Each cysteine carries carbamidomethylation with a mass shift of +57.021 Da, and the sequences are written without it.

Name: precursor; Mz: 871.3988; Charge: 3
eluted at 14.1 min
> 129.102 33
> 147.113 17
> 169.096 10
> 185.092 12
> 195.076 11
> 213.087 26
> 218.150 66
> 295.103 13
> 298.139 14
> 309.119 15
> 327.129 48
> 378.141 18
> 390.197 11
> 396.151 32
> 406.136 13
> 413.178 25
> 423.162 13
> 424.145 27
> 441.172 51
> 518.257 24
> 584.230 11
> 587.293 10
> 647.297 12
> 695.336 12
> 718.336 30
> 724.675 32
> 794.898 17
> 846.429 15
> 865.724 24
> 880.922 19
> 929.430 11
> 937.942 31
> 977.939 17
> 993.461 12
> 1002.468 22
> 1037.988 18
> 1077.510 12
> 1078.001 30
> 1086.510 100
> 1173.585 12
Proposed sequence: (+26)-EGNNPAENGDAKTDQAQKAEGAGDAK
Confidence in the match: probable
Competing matches: none
Calculated monoisotopic mass: 2611.1746 Da
Mass error: -0.0 ppm
Matched intensity: 87%
Backbone bonds with an ion: 17 of 25
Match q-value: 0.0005
From protein: Non-histone chromosomal protein HMG-17 (HMGN2, P05204)
Protein positions: 65-90
Protein's organism: Homo sapiens
Order not shown by the fragments: E1-G2, G9-D10, A11-K12, T13-D14, Q15-Q17, G21-A22, G23-D24
Marked peaks: {"147.113": "y1 +K", "218.150": "y2 +A", "390.197": "y4 +GD", "518.257": "y6 +GA", "647.297": "y7 +E", "718.336": "y8 +A", "846.429": "y9 +K", "1173.585": "y12 +QAQ", "587.293": "y12²⁺", "695.336": "y14²⁺ +TD", "794.898": "y16²⁺ +AK", "880.922": "y18²⁺ +GD", "937.942": "y19²⁺ +N", "1002.468": "y20²⁺ +E", "1037.988": "y21²⁺ +A", "1086.510": "y22²⁺ +P", "213.087": "b2 +(+26)-EG", "327.129": "b3 +N", "441.172": "b4 +N", "129.102": "y1-H2O", "929.430": "y19-NH3²⁺", "993.461": "y20-H2O²⁺", "1077.510": "y22-H2O²⁺", "1078.001": "y22-NH3²⁺", "195.076": "b2-H2O", "309.119": "b3-H2O", "423.162": "b4-H2O", "424.145": "b4-NH3", "185.092": "a2", "413.178": "a4", "865.724": "parent-NH3³⁺", "169.096": "internal-PA", "298.139": "internal-PAE", "584.230": "internal-PAENGD"}

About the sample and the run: Sample source (organism): Homo sapiens. Conditions of this sample: strain: LN308 glioblastoma cell line; material: conditioned medium (secretome); medium: serum-free DMEM; extract: ethanol-precipitated proteins, tryptic digest. The digestion used trypsin. MS instrument: Q Exactive | fragmentation: HCD.